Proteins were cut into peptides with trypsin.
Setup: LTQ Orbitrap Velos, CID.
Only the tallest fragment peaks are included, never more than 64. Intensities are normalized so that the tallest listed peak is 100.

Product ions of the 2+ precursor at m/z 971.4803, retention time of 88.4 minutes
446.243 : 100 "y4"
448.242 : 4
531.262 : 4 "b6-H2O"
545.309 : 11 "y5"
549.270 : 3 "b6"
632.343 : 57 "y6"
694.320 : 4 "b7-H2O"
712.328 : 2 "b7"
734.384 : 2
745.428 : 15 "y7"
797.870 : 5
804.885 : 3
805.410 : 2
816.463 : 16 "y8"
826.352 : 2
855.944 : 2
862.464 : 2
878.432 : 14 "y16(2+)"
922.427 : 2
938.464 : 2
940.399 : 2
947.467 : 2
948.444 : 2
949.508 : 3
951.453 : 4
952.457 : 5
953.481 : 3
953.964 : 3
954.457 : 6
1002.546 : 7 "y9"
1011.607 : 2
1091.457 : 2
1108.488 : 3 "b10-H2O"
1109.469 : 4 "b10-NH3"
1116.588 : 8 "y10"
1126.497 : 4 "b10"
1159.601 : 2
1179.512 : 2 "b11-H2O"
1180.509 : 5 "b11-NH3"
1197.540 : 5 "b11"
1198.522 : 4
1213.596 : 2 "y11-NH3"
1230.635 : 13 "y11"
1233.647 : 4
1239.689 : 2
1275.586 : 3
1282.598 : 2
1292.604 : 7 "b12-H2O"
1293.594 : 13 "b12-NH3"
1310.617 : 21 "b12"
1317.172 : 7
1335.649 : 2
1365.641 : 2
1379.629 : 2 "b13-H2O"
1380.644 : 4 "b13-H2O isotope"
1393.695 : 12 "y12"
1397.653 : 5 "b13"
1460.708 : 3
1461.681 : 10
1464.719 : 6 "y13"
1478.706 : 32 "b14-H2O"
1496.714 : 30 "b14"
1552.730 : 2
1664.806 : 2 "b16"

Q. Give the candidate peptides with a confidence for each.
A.
1. VSFGSAYNNWAISVPAMK, probability 99%

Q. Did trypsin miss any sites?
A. None.

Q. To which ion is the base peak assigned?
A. The annotation at m/z 446.243 is y4, which stands for the last 4 residues (PAMK), charge 1+.

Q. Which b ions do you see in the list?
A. b6, b7, b10, b11, b12, b13, b14 and b16.